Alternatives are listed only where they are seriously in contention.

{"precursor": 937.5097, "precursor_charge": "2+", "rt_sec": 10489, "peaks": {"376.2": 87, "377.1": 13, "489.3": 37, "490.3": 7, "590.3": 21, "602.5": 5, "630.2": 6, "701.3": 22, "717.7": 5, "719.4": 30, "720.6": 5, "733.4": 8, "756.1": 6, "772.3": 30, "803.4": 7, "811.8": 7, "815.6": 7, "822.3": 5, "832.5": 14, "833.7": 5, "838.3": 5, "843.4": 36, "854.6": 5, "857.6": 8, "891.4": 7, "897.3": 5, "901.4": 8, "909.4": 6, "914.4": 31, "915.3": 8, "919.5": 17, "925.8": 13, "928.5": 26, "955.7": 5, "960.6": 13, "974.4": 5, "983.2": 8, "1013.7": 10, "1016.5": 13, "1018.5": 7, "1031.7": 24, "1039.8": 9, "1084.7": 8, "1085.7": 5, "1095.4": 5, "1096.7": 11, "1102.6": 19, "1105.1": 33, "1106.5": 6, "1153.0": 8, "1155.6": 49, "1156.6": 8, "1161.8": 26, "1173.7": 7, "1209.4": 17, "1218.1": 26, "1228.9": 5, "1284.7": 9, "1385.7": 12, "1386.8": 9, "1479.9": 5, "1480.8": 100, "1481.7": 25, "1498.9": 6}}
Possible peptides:
#1 (ac)-MEVVEAAAAQLETLK(tmt) (99%)
PTMs: acetylation on the N-terminus and a TMT 6/10/11-plex tag on K15
Calculated monoisotopic mass: 1873.0070 Da
Mass error: -1.1 ppm
Intensity explained: 66%
Bonds covered: 10 of 14
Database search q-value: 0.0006
Source protein: H/ACA ribonucleoprotein complex non-core subunit NAF1 (NAF1, Q96HR8)
Peak assignments:
376.2,y1
489.3,y2
590.3,y3
719.4,y4
832.5,y5
960.6,y6
1031.7,y7
1102.6,y8
1173.7,y9
630.2,b5
701.3,b6
772.3,b7
843.4,b8
914.4,b9
1155.6,b11
1284.7,b12
1385.7,b13
1498.9,b14
1013.7,y7-H2O
1084.7,y8-H2O
1480.8,b14-H2O
928.5,parent-H2O 2+
377.1,y1 iso1
490.3,y2 iso1
720.6,y4 iso1
833.7,y5 iso1
915.3,b9 iso1
1156.6,b11 iso1
1386.8,b13 iso1

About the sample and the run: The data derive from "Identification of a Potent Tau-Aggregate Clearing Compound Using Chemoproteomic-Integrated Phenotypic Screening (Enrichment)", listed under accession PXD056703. Source organism: Homo sapiens. Live SH-SY5Y cells treated with probe (5 µM) ± competitor (25 µM) 30 min; lysis, CuAAC click to biotin-azide, MeOH/CHCl3 precipitation, reduction/alkylation, streptavidin enrichment, on-bead trypsin digestion, TMT labelling, fractionation; Orbitrap Fusion Lumos. Conditions of this sample: strain: SH-SY5Y; material: cell lysate; extract: streptavidin enrichment of probe-labelled proteins. Digestion protease: trypsin. These are CID spectra acquired on Orbitrap Fusion Lumos. Fragments were measured at unit resolution, so match them within 0.5 m/z.